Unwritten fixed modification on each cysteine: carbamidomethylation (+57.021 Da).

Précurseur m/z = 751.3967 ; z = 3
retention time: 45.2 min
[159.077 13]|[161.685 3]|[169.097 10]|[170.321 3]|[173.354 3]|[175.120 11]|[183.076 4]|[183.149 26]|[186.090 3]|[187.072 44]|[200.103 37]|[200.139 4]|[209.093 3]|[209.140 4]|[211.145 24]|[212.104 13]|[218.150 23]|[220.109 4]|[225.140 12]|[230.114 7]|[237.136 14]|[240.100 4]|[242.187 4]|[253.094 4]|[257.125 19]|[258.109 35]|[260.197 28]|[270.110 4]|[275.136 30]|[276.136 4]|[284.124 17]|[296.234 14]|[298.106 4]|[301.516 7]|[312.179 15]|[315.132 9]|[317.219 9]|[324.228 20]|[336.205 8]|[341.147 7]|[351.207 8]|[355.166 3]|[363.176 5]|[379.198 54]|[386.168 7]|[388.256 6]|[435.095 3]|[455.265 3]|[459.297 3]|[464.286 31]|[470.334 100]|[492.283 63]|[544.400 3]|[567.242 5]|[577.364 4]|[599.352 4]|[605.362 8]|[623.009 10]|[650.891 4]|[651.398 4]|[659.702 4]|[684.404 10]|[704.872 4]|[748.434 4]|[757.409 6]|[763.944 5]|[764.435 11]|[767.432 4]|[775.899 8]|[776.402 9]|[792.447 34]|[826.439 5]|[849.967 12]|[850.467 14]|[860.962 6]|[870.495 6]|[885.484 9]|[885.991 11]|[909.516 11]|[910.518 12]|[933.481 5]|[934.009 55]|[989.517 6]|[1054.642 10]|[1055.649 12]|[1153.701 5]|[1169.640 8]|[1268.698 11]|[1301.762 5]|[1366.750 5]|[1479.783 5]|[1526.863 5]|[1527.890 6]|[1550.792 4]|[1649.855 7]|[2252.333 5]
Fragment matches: 218.15 y2, 317.22 y3, 388.26 y4, 459.30 y5, 684.40 y8, 1054.64 y11, 1153.70 y12, 577.36 y12(2+), 650.89 y13(2+), 1526.86 y15, 763.94 y15(2+), 792.45 y16(2+), 849.97 y17(2+), 885.48 y18(2+), 934.01 y19(2+), 187.07 b2, 258.11 b3, 386.17 b4, 200.14 y2-H2O, 989.52 y20-NH3(2+), 240.10 b3-H2O, 159.08 a2, 230.11 a3, 270.11 int. DGP, 284.12 int. PAD, 315.13 int. DAQ, 341.15 int. PADG, 567.24 int. PADGPE, 651.40 y13(2+)+i, 850.47 y17(2+)+i, 885.99 y18(2+)+i, 1055.65 y11+i
Candidate: ADAQPADGPEFVTLRGPAAAVAK
Match confidence: confident
Could also be: none
Mods: none | Elemental formula: C99H158N28O32 | Precursor error: +3.8 ppm | Protein: Multifunctional oxoglutarate decarboxylase/oxoglutarate dehydrogenase thiamine pyrophosphate-binding subunit/dihydrolipoyllysine-residue succinyltransferase subunit (OGH68_24680, A0ABY6IBF5) | Species: Streptomyces peucetius | Measured neutral mass: 2251.168 Da | Order taken from the database: A1-D2, P9-E10, T13-R15, G16-A18, A22-K23

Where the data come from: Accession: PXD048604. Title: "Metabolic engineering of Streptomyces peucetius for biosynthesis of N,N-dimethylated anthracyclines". Sampled organism(s): Streptomyces peucetius subsp. caesius. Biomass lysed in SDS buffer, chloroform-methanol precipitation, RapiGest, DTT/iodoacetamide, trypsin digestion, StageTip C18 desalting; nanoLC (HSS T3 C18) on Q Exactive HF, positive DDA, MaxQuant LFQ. Peptides were produced with trypsin as the protease. Instrument used: Q Exactive HF. Fragmentation used: HCD.